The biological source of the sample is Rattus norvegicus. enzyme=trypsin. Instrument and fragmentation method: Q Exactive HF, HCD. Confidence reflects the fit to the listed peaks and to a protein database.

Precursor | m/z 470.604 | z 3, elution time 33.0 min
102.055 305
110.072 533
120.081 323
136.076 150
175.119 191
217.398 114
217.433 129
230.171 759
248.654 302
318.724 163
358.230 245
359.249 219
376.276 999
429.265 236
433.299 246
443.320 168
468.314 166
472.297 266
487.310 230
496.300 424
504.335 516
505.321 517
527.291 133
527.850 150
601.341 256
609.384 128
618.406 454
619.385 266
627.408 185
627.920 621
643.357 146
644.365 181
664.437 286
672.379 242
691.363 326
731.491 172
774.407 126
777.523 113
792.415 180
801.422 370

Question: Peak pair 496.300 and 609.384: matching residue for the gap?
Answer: With a residue mass of 113.084, leucine or isoleucine (L/I) matches the gap of 113.084.

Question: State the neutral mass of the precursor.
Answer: Subtract 1.00728 from the m/z and multiply the result by 3: 1408.790 Da.

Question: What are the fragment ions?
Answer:
102.06: imm E
110.07: imm H
175.12: y1
230.17: intact tag
248.65: y4(2+)
472.30: b2
496.30: y4
601.34: b3
609.38: y5
672.38: b4
801.42: b5

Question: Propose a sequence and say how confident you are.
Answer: {"[TMT6plex]-EIEAEIHALR": "99%"}

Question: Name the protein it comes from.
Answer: Neurofilament medium polypeptide (Nefm, P12839), residues 127 to 136.

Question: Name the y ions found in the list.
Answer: y1, y4 and y5.

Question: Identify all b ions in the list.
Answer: b2, b3, b4 and b5.